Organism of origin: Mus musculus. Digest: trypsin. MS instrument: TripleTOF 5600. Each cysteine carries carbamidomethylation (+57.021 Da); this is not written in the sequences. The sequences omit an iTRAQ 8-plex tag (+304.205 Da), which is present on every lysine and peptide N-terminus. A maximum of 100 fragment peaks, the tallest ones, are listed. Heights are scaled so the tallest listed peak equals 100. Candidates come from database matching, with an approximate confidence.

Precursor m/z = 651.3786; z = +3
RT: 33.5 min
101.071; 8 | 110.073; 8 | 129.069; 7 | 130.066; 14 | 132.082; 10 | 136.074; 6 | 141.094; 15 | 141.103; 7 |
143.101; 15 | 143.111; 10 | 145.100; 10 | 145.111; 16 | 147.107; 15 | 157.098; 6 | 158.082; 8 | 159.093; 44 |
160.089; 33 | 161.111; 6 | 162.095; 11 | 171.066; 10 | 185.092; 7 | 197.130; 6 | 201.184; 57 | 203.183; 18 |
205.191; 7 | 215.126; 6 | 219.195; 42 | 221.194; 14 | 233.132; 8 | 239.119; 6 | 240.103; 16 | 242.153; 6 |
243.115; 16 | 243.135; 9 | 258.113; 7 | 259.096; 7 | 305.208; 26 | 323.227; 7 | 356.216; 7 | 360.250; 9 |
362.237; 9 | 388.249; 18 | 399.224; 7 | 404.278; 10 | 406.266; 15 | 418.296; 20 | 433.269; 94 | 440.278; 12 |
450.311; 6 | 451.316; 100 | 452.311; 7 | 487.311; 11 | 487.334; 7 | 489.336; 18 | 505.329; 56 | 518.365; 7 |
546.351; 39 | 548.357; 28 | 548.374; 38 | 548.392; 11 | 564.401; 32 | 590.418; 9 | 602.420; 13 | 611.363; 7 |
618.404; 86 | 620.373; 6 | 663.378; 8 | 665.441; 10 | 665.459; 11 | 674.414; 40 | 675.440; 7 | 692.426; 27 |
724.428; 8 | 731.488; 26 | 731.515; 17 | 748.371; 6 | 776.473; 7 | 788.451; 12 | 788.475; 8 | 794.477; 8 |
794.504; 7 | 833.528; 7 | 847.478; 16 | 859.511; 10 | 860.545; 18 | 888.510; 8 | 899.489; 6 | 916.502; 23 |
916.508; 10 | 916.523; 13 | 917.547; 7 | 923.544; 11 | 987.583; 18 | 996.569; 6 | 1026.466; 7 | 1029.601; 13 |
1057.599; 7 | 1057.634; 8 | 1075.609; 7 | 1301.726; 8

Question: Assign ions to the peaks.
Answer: y1 +K 451.316, y2 +L 564.401, y3 +T 665.441, y4 +E 794.504, y5 +E 923.544, b1 +Q 433.269, b2 +I 546.351, b3 +Q 674.414, b4 +N 788.451, b5 +Q 916.508, b6 +L 1029.601, y4-18 776.473, b5-17 899.489, a2 518.365, a5 888.510, imm. Q 101.071, cleaved tag 305.208

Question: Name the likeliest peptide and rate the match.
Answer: QIQNQLEETLK
Confidence in the match: secure
Other contenders: n/a

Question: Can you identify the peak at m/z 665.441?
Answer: The ion y3 gives the peak at m/z 665.441; it corresponds to the last 3 residues (TLK), charge 1+.

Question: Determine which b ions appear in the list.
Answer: b1, b2, b3, b4, b5 and b6.